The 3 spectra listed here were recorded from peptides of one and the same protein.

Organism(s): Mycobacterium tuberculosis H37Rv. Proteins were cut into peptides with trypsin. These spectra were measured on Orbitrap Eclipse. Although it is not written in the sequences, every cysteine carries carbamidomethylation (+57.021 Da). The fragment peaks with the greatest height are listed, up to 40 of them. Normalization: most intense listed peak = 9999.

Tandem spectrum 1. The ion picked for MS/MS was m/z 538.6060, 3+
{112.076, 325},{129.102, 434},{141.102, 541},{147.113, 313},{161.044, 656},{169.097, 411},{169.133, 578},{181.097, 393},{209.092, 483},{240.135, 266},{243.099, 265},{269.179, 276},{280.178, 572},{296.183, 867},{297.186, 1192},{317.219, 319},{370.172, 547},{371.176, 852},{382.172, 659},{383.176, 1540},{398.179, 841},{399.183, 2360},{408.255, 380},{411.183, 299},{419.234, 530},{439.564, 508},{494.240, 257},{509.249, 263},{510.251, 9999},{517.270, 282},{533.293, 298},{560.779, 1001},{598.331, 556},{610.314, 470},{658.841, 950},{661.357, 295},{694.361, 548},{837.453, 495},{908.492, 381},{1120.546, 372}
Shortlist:
1. EPAPVSDEKQTDVAK - very high
Assigned peaks: 129.10 (y1-H2O+); 147.11 (y1+); 209.09 (b2-H2O+); 317.22 (y3+); 439.56 (y12+++); 517.27 (y9++); 533.29 (y5+); 560.78 (y10++); 610.31 (y11++); 658.84 (y12++); 661.36 (y6+); 694.36 (y13++); 1120.55 (y10+)

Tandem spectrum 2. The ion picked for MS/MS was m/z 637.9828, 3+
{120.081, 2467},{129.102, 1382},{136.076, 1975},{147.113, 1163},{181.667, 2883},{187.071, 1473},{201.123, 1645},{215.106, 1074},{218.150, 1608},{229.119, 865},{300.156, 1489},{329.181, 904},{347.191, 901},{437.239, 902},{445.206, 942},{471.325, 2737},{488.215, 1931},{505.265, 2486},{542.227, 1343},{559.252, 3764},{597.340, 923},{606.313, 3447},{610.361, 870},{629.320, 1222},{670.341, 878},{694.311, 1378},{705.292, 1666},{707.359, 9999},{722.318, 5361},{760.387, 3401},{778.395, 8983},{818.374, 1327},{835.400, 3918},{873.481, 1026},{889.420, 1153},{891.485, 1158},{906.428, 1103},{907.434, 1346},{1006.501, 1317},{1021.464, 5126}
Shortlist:
1. NPFEAYLADIATTSAEAK - very high
Assigned peaks: 120.08 (imm(F)); 129.10 (y1-H2O+); 136.08 (imm(Y)); 147.11 (y1+); 187.07 (int(AD)); 201.12 (y2-NH3+); 218.15 (y2+); 229.12 (int(DI)); 300.16 (int(LAD)); 329.18 (y3-H2O+); 347.19 (y3+); 437.24 (y9-H2O++); 445.21 (int(PFEA)); 488.22 (b4+); 505.27 (y5+); 542.23 (b5-NH3+); 559.25 (b5+); 606.31 (y6+); 705.29 (b6-NH3+); 707.36 (y7+); 722.32 (b6+); 760.39 (y8-H2O+); 778.40 (y8+); 818.37 (b7-NH3+); 835.40 (b7+); 873.48 (y9-H2O+); 889.42 (b8-NH3+); 891.49 (y9+); 906.43 (b8+); 1006.50 (y10+); 1021.46 (b9+)

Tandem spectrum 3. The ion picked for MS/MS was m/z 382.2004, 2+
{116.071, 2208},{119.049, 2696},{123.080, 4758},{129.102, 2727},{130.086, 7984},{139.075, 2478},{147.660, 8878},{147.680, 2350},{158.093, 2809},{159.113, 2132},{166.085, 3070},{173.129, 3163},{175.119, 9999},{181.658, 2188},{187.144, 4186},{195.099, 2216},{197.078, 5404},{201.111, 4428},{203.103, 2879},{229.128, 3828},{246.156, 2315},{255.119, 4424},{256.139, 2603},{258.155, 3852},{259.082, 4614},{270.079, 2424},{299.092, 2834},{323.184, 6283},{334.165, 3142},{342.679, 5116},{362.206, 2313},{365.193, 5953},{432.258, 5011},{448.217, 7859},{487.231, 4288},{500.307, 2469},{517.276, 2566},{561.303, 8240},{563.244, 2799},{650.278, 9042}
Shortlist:
1. TTESVAR - very high
Assigned peaks: 158.09 (y1-NH3+); 175.12 (y1+); 203.10 (b2+); 229.13 (y2-NH3+); 246.16 (y2+); 432.26 (y4+); 561.30 (y5+)

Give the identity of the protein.
Aldehyde dehydrogenase (Rv0147, P96824).

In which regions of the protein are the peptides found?
TTESVAR (18-24), EPAPVSDEKQTDVAK (36-50), NPFEAYLADIATTSAEAK (99-116).

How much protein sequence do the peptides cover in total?
Of the 506 residues in the protein, the peptides cover 40, or 8%.